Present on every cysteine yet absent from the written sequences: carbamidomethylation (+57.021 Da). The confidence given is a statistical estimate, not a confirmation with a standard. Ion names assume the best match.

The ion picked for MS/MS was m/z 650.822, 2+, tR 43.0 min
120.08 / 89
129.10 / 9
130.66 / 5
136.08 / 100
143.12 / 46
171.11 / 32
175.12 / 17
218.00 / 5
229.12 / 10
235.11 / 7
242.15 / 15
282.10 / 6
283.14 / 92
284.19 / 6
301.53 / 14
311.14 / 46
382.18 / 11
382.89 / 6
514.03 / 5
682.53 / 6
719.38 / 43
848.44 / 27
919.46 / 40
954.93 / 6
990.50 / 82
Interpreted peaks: 120.08: immonium F, 136.08: immonium Y, 175.12: y1, 235.11: int(YA), 283.14: a2, 311.14: b2, 382.18: b3, 719.38: y6, 919.46: y8, 990.50: y9
Best match: FYAAEGTWTVR - confident, 99%
Modifications: none; Matched intensity: 73%; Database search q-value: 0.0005; Protein's organism: Streptomyces peucetius

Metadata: Biological source: Streptomyces peucetius subsp. caesius. Peptides were generated by digestion with trypsin. Acquisition details: instrument Q Exactive HF, fragmentation HCD.